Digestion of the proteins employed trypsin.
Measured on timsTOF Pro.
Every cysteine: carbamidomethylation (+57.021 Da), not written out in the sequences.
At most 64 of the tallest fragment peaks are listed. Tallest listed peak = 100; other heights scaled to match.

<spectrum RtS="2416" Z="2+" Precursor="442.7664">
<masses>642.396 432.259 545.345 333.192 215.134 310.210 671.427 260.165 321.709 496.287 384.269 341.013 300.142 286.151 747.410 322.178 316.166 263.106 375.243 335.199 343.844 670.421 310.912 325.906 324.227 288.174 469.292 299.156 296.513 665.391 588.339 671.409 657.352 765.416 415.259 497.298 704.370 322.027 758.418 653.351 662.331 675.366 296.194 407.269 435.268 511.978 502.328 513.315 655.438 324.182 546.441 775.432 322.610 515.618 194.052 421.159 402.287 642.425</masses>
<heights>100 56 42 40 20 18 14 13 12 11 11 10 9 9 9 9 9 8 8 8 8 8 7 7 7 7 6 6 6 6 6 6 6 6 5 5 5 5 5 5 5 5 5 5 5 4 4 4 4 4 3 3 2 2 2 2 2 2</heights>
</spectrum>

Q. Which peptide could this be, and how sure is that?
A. ELPIVWK 98%

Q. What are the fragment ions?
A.
  316.17 y2-NH3
  322.18 b3-H2O
  324.23 int LPI
  333.19 y2
  432.26 y3
  545.35 y4
  642.40 y5

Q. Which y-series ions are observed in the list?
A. y2, y3, y4 and y5.